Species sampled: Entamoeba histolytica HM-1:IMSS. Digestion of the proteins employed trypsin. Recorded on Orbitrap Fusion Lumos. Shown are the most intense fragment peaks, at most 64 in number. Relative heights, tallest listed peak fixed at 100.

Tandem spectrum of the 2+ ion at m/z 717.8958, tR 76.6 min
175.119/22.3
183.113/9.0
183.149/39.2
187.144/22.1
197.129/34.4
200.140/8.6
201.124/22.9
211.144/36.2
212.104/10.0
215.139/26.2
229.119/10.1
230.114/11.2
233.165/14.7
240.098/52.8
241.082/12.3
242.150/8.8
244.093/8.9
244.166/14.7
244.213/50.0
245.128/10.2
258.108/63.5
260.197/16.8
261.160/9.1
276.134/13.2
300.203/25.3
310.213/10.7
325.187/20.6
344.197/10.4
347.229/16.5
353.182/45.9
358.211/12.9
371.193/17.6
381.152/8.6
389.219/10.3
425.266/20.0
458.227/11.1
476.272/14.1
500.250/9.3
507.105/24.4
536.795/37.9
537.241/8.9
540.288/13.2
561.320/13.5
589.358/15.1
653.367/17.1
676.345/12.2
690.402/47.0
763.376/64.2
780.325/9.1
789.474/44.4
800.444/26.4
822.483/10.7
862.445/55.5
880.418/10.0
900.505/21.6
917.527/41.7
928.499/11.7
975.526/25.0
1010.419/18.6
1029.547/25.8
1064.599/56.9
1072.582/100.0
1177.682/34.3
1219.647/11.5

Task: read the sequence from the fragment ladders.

In neutral form, the 2+ precursor at m/z 717.8958 has a mass of 1433.777 Da.

y ions in order from the C-terminus, measured from water plus a proton (19.018):
y2 260.197: +241.179 = a gap that fits K + L/I (order open)
y3 347.229: +87.032 = S
y4 476.272: +129.043 = E
y5 589.358: +113.086 = L/I
y6 690.402: +101.044 = T
y7 789.474: +99.072 = V
y8 917.527: +128.053 = Q
y9 1064.599: +147.072 = F
y10 1177.682: +113.083 = L/I
Last y ion to whole peptide (MH+): 257.10 = a gap that fits A + W, or C(+57.02) + P, or E + Q (order open)

b series, read from the N-terminus, starting from a proton (1.007):
b2 258.108: +257.101 = a gap that fits A + W, or C(+57.02) + P, or E + Q (order open)
b3 371.193: +113.085 = L/I

That gives [257.101]LFQVTLES[241.179]; these steps do not settle the rest. L is written for L/I.

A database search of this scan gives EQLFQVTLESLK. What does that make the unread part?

The gap of 257.101 is EQ, calculated 257.101.
The gap of 241.179 is LK, calculated 241.179.
Total: 1433.777 Da calculated, 1433.777 Da from the precursor.

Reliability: 0.99
Fragment assignments: y2 +LK (260.197), y3 +S (347.229), y4 +E (476.272), y5 +L (589.358), y6 +T (690.402), y7 +V (789.474), y8 +Q (917.527), y9 +F (1064.599), y10 +L (1177.682), y11 2+ +Q (653.367), b2 +EQ (258.108), b3 +L (371.193), y8-NH3 (900.505), b2-H2O (240.098), b2-NH3 (241.082), b3-H2O (353.182), b4-H2O (500.250), a2 (230.114), int QLF (389.219)
Probably co-isolated: DQHGVNETELTQFIDHLR, 3+, precursor 718.02. Ions: y1 (175.119), b2 (244.093), b3 (381.152), b5 (537.241), y4 (540.288), b7 (780.325), y6 (800.444), y7 (928.499), b9 (1010.419), y8 (1029.547)